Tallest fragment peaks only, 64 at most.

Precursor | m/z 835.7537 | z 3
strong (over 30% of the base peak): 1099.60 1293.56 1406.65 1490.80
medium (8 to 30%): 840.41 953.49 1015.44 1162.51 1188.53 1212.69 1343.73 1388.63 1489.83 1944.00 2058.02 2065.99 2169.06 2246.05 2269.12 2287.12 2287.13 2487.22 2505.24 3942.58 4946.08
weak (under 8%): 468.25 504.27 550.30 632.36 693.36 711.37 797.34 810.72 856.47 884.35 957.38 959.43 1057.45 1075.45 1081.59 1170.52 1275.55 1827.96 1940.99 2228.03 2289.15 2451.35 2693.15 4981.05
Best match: AFTQDDSHIFMLPEQIKDEIK (prob. 0.99)
Molecular formula: C112H173N27O36S; Calculated monoisotopic mass: 2504.2257 Da; Intensity explained: 69%; Source protein: Threonine--tRNA ligase (thrS, Q189B8); Protein positions: 377-397; Neutral mass: 2504.239 Da; Order not shown by the fragments: A1-F2, T3-Q4, S7-I9, P13-I16, D18-E19, I20-K21
Peak annotations: LPEQ internal = 468.25; y4 = 504.27; y9^2+ = 550.30; y5 = 632.36; PEQIKD internal = 711.37; y7-17 = 856.47; b8-18 = 884.35; b9 = 1015.44; y9-18 = 1081.59; y9 = 1099.60; b10 = 1162.51; y10 = 1212.69; b11-18 = 1275.55; b11 = 1293.56; y11 = 1343.73; b12-18 = 1388.63; b12 = 1406.65; y12 = 1490.80; y15 = 1827.96; y17 = 2058.02; y18-17 = 2169.06; b19-18 = 2228.03; b19 = 2246.05; y19-18 = 2269.12; y19 = 2287.13; precursor = 2505.24

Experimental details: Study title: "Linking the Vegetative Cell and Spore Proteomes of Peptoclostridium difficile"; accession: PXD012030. Taxonomy: Clostridioides difficile 630. The sample: strain: 630; method: 15N metabolic labelling; ZIC-HILIC fractionation; nanoLC FT-ICR MS/MS. Digest: trypsin.